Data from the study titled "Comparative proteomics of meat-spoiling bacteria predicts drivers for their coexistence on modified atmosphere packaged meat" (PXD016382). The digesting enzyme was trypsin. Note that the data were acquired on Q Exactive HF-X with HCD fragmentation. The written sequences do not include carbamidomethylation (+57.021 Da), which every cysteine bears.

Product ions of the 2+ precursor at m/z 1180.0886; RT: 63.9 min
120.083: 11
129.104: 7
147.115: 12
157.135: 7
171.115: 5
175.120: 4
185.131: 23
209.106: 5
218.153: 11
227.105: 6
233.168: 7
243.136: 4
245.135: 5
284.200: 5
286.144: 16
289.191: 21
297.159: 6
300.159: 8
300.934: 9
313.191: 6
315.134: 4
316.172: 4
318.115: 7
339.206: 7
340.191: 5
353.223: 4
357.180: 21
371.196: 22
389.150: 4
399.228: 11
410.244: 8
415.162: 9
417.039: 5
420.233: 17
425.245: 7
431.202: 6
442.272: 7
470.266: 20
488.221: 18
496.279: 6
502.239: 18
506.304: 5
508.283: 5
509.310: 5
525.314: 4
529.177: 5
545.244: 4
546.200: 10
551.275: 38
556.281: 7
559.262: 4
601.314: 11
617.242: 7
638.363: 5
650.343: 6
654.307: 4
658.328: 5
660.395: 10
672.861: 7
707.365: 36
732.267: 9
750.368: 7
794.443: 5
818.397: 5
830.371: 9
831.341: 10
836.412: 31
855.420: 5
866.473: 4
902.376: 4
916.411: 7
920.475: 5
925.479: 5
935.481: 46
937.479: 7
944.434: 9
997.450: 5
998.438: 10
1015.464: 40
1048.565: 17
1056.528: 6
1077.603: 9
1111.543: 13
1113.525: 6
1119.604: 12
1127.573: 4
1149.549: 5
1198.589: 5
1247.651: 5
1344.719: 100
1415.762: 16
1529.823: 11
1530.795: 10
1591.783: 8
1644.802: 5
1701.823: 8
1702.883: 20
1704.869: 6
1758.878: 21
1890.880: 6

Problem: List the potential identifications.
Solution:
1. IAVDAMGGDNAPQAIVEGVMMAAK	almost certain

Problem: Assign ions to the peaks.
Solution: y1-H2O = 129.104, y1 = 147.115, a2 = 157.135, internal AV = 171.115, b2 = 185.131, y2 = 218.153, b3 = 284.200, internal AVD = 286.144, y3 = 289.191, internal APQ = 297.159, internal QAI = 313.191, internal DAM = 318.115, internal AVDA = 357.180, b4 = 399.228, internal PQAI = 410.244, y4 = 420.233, a5 = 442.272, b5 = 470.266, internal PQAIV = 509.310, y5 = 551.275, b6 = 601.314, internal PQAIVE = 638.363, y6 = 650.343, b7 = 658.328, y13²⁺ = 672.861, y7 = 707.365, y8-H2O = 818.397, y8 = 836.412, y9 = 935.481, b10 = 944.434, b11-H2O = 997.450, b11-NH3 = 998.438, b11 = 1015.464, y10 = 1048.565, y11 = 1119.604, y13 = 1344.719, y14 = 1415.762, y18 = 1758.878

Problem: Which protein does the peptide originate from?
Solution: Phosphate acyltransferase (plsX, A0AAW9K0L1, Carnobacterium maltaromaticum), residues 3 to 26.

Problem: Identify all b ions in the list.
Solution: b2, b3, b4, b5, b6, b7, b10 and b11.

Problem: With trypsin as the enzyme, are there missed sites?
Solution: None present.